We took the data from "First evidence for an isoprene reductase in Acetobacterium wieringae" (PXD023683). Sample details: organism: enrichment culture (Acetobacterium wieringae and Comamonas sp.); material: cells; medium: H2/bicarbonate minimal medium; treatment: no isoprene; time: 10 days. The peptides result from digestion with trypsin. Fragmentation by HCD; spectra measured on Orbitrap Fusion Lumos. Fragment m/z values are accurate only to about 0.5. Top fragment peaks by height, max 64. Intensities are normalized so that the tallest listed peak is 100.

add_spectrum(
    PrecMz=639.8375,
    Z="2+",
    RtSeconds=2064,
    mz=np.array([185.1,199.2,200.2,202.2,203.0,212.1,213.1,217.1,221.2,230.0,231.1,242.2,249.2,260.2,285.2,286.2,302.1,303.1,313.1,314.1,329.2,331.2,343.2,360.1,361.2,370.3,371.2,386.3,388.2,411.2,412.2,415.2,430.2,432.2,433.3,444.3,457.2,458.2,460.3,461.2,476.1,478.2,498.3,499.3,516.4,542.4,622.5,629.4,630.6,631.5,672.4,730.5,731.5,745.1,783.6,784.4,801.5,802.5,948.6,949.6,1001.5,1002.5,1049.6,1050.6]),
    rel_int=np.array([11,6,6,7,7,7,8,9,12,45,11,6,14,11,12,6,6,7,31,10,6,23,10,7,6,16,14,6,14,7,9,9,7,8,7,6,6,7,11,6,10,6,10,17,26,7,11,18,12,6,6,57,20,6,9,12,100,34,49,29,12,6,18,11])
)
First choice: DNTFATLQQLK
Confidence: confident
Mods: none
Chemical formula: C56H91N15O19
Monoisotopic mass: 1277.6616 Da
Intensity explained: 65%
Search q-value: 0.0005
Neutral mass: 1277.660 Da
Order taken from the database: D1-N2, L10-K11
Explained peaks: 202.2 is a(2); 212.1 is b(2)-H2O; 213.1 is b(2)-NH3; 230.0 is b(2); 242.2 is y(2)-H2O; 260.2 is y(2); 303.1 is a(3); 313.1 is b(3)-H2O; 331.2 is b(3); 370.3 is y(3)-H2O; 388.2 is y(3); 460.3 is b(4)-H2O; 478.2 is b(4); 498.3 is y(4)-H2O; 499.3 is y(4)-NH3; 516.4 is y(4); 629.4 is y(5); 730.5 is y(6); 731.5 is y(6) isotope; 801.5 is y(7); 802.5 is y(7) isotope; 948.6 is y(8); 949.6 is y(8) isotope; 1001.5 is b(9)-H2O; 1049.6 is y(9); 1050.6 is y(9) isotope